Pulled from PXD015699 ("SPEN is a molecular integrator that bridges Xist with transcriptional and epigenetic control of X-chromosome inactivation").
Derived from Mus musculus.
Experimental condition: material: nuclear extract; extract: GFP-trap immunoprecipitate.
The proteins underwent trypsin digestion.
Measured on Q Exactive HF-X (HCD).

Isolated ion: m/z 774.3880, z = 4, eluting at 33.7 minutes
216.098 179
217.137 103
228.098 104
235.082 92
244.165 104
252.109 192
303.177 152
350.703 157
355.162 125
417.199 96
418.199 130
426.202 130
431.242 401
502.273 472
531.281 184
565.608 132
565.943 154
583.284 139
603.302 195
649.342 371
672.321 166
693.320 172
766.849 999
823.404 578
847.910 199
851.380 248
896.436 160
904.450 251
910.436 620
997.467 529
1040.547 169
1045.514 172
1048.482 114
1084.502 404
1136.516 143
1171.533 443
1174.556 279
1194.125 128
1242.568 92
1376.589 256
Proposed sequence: NHSNQQPAGHLREPQLIEDTEPAADAKK
Chance of being right: 0.60
Next best: another sequence or form, 0.40
Annotation:
216.098 179 none
217.137 103 none
228.098 104 none
235.082 92 b2-NH3+
244.165 104 none
252.109 192 b2+
303.177 152 none
350.703 157 y7++
355.162 125 none
417.199 96 none
418.199 130 none
426.202 130 none
431.242 401 none
502.273 472 none
531.281 184 none
565.608 132 b15+++
565.943 154 b15+++ 13C
583.284 139 none
603.302 195 b16+++
649.342 371 none
672.321 166 none
693.320 172 none
766.849 999 none
823.404 578 none
847.910 199 b15++
851.380 248 none
896.436 160 none
904.450 251 b16++
910.436 620 none
997.467 529 none
1040.547 169 none
1045.514 172 y10+
1048.482 114 none
1084.502 404 none
1136.516 143 none
1171.533 443 none
1174.556 279 y11+
1194.125 128 none
1242.568 92 none
1376.589 256 none